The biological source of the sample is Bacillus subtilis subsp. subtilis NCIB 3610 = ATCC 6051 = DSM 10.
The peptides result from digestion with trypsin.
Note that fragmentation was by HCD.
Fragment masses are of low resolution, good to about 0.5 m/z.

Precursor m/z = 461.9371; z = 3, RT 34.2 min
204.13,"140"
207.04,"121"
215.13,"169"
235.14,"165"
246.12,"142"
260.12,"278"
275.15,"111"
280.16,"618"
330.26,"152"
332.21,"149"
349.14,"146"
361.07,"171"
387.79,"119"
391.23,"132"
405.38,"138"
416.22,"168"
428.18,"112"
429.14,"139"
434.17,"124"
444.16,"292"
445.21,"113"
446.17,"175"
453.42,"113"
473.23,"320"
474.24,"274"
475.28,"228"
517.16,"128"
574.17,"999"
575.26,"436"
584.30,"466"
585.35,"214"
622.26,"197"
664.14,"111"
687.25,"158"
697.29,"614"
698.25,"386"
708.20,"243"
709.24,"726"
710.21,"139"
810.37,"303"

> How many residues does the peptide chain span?
A total of 15 residues.

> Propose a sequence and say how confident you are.
KGELVGLIGANGAGK - high, 99%

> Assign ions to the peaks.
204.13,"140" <y2>
207.04,"121" <unknown>
215.13,"169" <unknown>
235.14,"165" <unknown>
246.12,"142" <unknown>
260.12,"278" <unknown>
275.15,"111" <y3>
280.16,"618" <unknown>
330.26,"152" <unknown>
332.21,"149" <y4>
349.14,"146" <b7^2>
361.07,"171" <unknown>
387.79,"119" <unknown>
391.23,"132" <unknown>
405.38,"138" <unknown>
416.22,"168" <unknown>
428.18,"112" <b4>
429.14,"139" <y10^2 or y5-NH3>
434.17,"124" <b9^2>
444.16,"292" <unknown>
445.21,"113" <unknown>
446.17,"175" <y5>
453.42,"113" <unknown>
473.23,"320" <unknown>
474.24,"274" <unknown>
475.28,"228" <unknown>
517.16,"128" <y6>
574.17,"999" <y7>
575.26,"436" <y7 isotope>
584.30,"466" <b6>
585.35,"214" <b6 isotope>
622.26,"197" <unknown>
664.14,"111" <unknown>
687.25,"158" <y8>
697.29,"614" <b7>
698.25,"386" <unknown>
708.20,"243" <unknown>
709.24,"726" <unknown>
710.21,"139" <unknown>
810.37,"303" <b8>

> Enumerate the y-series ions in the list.
y2, y3, y4, y5, y6, y7 and y8.